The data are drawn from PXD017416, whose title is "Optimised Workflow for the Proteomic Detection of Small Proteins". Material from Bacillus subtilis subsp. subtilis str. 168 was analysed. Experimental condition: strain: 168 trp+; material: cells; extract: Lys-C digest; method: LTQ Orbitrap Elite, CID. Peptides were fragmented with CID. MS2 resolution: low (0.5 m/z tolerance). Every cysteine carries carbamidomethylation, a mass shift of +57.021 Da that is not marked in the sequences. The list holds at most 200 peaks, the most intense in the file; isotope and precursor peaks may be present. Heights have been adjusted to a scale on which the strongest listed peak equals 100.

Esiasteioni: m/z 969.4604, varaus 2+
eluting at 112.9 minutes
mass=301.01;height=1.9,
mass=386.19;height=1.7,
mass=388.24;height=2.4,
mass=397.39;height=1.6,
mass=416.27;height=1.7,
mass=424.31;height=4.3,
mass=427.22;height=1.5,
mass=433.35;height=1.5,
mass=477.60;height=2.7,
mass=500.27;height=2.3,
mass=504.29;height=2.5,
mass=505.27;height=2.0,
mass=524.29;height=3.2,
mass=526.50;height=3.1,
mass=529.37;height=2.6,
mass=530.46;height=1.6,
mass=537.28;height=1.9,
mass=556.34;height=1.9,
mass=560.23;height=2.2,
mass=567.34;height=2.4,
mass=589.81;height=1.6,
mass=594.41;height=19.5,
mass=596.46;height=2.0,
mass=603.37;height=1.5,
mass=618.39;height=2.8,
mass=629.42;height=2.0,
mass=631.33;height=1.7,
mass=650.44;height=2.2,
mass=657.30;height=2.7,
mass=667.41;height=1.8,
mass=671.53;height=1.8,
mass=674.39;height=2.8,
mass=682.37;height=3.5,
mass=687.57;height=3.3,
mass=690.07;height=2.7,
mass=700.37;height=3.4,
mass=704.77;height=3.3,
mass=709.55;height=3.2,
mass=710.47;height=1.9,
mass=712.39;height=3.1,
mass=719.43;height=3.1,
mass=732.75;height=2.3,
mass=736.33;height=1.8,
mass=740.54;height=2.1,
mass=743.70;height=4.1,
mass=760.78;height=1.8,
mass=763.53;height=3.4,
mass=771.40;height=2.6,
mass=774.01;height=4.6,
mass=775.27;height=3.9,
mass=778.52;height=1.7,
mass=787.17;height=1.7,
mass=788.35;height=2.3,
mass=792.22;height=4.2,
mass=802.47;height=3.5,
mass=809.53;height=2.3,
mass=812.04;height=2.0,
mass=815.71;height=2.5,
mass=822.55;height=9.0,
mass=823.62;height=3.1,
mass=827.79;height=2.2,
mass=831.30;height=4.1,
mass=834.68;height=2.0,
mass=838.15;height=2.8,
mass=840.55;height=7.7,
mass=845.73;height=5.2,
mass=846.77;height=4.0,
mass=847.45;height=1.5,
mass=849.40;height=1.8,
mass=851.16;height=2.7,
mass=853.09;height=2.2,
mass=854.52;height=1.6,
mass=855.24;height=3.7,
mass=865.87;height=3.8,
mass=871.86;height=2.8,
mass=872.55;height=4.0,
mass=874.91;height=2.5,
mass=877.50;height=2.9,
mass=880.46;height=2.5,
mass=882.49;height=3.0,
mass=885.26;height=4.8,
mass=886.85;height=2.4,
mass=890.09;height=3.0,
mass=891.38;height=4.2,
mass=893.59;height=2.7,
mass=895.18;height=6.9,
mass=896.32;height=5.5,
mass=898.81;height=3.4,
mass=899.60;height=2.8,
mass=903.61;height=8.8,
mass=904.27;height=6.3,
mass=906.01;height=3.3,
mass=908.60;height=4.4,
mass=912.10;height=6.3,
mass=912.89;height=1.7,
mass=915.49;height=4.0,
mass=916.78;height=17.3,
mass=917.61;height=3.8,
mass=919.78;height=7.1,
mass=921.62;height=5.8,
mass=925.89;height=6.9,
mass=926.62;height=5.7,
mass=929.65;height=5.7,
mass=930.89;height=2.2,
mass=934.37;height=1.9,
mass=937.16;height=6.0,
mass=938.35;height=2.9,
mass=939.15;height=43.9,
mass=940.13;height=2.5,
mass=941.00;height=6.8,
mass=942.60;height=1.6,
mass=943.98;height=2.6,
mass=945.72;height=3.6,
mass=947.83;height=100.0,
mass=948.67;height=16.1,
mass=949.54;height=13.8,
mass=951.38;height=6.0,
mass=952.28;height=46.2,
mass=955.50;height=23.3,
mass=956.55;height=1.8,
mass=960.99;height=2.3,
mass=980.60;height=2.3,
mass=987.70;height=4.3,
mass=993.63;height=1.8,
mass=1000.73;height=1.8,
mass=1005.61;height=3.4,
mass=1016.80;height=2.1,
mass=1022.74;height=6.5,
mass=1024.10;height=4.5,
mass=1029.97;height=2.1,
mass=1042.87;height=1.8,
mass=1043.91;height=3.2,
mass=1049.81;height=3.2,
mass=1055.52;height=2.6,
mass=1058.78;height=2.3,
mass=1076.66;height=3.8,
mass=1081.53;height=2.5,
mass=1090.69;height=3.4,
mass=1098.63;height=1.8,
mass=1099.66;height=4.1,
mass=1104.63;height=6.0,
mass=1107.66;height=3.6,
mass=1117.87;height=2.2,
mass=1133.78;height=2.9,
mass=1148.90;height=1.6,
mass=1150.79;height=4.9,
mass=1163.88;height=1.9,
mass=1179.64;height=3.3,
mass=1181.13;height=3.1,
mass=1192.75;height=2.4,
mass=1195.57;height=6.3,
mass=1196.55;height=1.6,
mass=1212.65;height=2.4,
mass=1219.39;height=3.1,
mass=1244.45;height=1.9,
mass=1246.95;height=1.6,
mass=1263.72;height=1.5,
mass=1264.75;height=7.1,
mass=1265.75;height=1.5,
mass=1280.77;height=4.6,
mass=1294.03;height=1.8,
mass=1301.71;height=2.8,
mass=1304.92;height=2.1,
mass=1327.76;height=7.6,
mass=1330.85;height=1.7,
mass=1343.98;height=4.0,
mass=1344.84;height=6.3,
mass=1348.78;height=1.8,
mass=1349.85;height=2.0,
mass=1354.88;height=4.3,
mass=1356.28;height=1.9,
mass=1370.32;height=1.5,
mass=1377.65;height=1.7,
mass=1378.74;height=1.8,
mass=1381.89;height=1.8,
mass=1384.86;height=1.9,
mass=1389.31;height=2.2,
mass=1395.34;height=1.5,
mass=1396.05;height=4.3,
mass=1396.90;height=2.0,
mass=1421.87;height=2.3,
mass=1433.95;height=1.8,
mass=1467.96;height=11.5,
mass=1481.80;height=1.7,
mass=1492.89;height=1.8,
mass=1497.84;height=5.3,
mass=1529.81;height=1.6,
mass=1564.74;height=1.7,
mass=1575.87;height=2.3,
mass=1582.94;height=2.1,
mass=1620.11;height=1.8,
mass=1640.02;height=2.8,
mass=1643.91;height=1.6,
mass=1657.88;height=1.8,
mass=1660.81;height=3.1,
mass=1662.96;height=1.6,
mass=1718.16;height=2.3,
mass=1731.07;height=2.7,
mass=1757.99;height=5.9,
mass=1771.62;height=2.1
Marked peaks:
ion	m/z
y4	424.31
y6 +GL	594.41
y7 +D	709.55
y8 +L	822.55
y9 +V	921.62
y10 +T	1022.74
y11 +Q	1150.79
y12 +N	1264.75
y16	1757.99
b5	674.39
b6 +N	788.35
b7 +Q	916.78
b11	1344.84
y9-18	903.61
b5-17	657.30
b6-17	771.40
b9-17	1099.66
b10-17	1212.65
b11-17	1327.76
b13-17	1497.84
y7 M+1	710.47
y8 M+1	823.62
b7 M+1	917.61
y12 M+1	1265.75
Putative IDs:
  [Carbamyl]-HSFQMNQTVLDGLYGGK [highly likely, 85%]
  other [less likely, 15%]
Mods: carbamylation on the N-terminus; Chemical formula: C84H128N24O27S; Monoisotopic mass: 1936.9101 Da; Protein match: 3-methyl-2-oxobutanoate hydroxymethyltransferase (panB, P52996); Protein positions: 261-277; Protein's organism: Bacillus subtilis; Measured neutral mass: 1936.906 Da